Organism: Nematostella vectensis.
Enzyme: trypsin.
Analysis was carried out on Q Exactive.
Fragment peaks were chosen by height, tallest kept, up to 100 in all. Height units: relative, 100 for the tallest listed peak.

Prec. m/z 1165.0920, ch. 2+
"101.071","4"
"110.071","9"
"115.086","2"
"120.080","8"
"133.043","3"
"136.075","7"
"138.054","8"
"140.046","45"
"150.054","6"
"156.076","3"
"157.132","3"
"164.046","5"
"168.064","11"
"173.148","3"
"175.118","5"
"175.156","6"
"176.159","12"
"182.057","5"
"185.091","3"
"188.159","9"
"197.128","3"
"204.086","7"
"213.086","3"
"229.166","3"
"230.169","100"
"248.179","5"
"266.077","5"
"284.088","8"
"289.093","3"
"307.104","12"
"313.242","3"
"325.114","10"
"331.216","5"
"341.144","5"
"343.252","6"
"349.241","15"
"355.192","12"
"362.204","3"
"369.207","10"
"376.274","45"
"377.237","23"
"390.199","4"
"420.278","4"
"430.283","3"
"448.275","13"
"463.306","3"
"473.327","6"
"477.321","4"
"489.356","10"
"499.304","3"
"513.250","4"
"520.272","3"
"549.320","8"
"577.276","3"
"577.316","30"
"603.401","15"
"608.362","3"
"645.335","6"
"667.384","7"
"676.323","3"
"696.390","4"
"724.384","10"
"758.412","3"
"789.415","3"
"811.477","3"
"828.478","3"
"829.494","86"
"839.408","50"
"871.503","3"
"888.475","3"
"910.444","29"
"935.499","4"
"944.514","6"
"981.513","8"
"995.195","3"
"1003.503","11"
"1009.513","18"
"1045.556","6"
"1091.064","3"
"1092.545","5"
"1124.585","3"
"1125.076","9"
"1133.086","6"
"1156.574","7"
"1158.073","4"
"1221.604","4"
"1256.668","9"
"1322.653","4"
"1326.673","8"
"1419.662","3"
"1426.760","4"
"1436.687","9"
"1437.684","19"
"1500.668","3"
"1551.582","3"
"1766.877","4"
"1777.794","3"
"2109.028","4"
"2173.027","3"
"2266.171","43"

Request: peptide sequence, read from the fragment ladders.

With m/z 1165.0920 and charge 2+, the precursor has a neutral mass of 2328.169 Da.

y-ion ladder, read starting at the C-terminus, from H2O plus a proton (19.018):
y1 376.274: +357.256 = K(+229.16)
y2 489.356: +113.082 = L/I
y3 603.401: +114.045 = N
y5 829.494: +226.093 = perhaps E + P (order unknown)
y6 944.514: +115.020 = D
y7 1045.556: +101.042 = T
Remaining mass between the last y ion and MH+: 1283.62 = an open gap

Reading from the N-terminal end, the b series starts at a proton (1.007):
b1 377.237: +376.230 = F with the terminal +229.16
b2 448.275: +71.038 = A
b3 577.316: +129.041 = E
b4 724.384: +147.068 = F
b5 839.408: +115.024 = D
b6 910.444: +71.036 = A
b7 1009.513: +99.069 = V
b? 1500.668: +491.155 = an open gap

Between the cleavages of b 1009.513 and y 1045.556, by the precursor mass: 275.12 = perhaps F + Q (order unknown)

Reading, N- to C-terminus: (+229.16)-FAEFDAV<275.12>TD<226.093>NLK(+229.16) (unresolved stretches are given as masses). Any L could be I.

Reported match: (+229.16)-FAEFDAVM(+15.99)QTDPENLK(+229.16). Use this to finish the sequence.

275.12 Da is M(+15.99)Q, whose residues add up to 275.094.
226.093 Da is PE, whose residues add up to 226.095.
Calculated mass 2328.171 Da; observed 2328.169 Da.

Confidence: 99%
Ion assignments:
101.071,Imm-Q
120.080,Imm-F
230.169,cleaved tag
341.144,internal-PEN
349.241,a(1)
376.274,y(1)
377.237,b(1)
420.278,a(2)
448.275,b(2)
489.356,y(2)
549.320,a(3)
577.316,b(3)
603.401,y(3)
696.390,a(4)
724.384,b(4)
811.477,y(5)-H2O
829.494,y(5)
839.408,b(5)
910.444,b(6)
944.514,y(6)
981.513,a(7)
1009.513,b(7)
1045.556,y(7)
1092.545,b(8)-CH4SO
1133.086,parent-CH4SO++
1156.574,parent-NH3++
1256.668,y(9)-CH4SO
1426.760,y(11)-CH4SO
1436.687,b(11)-CH4SO
1500.668,b(11)